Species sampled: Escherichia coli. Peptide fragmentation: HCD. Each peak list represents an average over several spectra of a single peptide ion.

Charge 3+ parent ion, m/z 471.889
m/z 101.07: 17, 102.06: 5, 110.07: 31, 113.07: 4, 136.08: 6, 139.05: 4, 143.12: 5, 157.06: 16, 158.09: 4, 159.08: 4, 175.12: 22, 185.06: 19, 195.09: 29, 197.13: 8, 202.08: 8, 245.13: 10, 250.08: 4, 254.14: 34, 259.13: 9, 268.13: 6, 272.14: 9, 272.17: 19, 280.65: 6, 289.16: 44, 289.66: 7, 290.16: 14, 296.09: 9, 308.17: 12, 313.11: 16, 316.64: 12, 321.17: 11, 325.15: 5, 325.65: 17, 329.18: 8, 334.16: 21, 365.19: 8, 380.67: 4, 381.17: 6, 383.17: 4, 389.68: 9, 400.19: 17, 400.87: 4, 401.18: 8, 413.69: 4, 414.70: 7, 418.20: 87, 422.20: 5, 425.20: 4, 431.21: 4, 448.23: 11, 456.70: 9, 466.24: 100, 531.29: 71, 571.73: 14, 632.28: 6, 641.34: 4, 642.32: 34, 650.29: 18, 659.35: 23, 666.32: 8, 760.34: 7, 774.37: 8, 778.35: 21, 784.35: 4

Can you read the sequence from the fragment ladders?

Since the precursor at m/z 471.889 has charge 3+, its neutral mass is 1412.645 Da.

y ladder, starting at 19.018 for water plus a proton, read from the C-terminus:
y1 175.12: +156.10 = R
y2 289.16: +114.04 = N
y3 418.20: +129.04 = E
y4 531.29: +113.09 = L/I
y5 659.35: +128.06 = Q
y6 774.37: +115.02 = D
How far from the last y ion to MH+? 639.28 = a stretch that the mass alone does not identify

The b ions, taken from the N-terminus, build up from a proton (1.007):
b2 195.09: +194.08 = a gap (could be G + H, in either order)
b3 308.17: +113.08 = L/I
b4 365.19: +57.02 = G

b 365.19 plus y 774.37 differs from the neutral mass plus two protons by 275.10 = a gap (could be M(+15.99) + Q, in either order)

That gives <194.08>LG<275.10>DQLENR; these steps do not settle the rest. L = Leu or Ile.

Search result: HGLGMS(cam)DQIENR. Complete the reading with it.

HG accounts for the 194.08 gap (calc. 194.080).
MS(cam) accounts for the 275.10 gap (calc. 275.094).
Its calculated mass is 1412.647 Da, and the precursor gives 1412.645.

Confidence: confident, 99%
Marked peaks:
m/z 418.20: y3+
m/z 531.29: y4+
m/z 289.16: y2+
m/z 642.32: y5-NH3+
m/z 110.07: imm(H)
m/z 195.09: b2+
m/z 659.35: y5+
m/z 175.12: y1+
m/z 101.07: imm(Q)
m/z 400.19: y3-H2O+
m/z 290.16: b3-H2O+
m/z 308.17: b3+
m/z 321.17: y5-H2O++
m/z 272.14: y2-NH3+
m/z 774.37: y6+
m/z 365.19: b4+
m/z 102.06: imm(E)
m/z 641.34: y5-H2O+
m/z 158.09: y1-NH3+